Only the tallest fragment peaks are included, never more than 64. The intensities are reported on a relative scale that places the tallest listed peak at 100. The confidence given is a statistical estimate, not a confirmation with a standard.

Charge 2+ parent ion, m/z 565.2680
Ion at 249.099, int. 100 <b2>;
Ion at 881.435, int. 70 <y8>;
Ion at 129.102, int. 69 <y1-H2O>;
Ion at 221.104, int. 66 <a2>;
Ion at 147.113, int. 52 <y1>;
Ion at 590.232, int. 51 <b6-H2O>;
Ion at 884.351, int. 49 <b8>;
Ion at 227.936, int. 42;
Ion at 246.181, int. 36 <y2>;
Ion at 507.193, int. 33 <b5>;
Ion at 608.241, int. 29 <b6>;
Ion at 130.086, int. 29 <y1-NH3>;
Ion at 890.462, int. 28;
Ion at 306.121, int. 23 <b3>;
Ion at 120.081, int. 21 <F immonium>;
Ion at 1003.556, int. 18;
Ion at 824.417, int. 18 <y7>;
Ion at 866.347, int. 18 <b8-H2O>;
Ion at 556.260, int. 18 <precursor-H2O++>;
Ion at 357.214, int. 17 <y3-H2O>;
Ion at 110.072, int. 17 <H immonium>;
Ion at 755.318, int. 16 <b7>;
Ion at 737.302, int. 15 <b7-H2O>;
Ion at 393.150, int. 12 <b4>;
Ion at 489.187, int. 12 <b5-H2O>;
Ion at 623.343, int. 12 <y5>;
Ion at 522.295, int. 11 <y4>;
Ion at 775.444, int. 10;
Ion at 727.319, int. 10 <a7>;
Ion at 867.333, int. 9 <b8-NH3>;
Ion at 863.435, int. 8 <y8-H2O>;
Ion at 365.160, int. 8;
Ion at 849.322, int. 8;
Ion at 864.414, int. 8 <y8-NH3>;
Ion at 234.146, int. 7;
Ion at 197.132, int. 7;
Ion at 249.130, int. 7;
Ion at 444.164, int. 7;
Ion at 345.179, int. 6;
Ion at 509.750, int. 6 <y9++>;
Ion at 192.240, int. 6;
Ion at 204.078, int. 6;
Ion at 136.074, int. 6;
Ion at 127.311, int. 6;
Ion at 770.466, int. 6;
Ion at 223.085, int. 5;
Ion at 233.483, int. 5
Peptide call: [Gln->pyro-Glu]-QHGSNTFEVK (prob. 0.99)
Modifications: cyclisation to pyroglutamate on the N-terminus
Chemical formula: C49H72N14O17
Calculated monoisotopic mass: 1128.5200 Da
Matched intensity: 82%
Cleavages seen: 9 of 9
Order taken from the database: none

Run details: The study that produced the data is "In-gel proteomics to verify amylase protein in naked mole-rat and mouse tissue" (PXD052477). The study's record names Mus musculus and Heterocephalus glaber. Experimental condition: extract: in-gel tryptic digest. The proteins were cleaved with trypsin. The mass spectrometer used was Orbitrap Exploris 480, with HCD as the fragmentation method.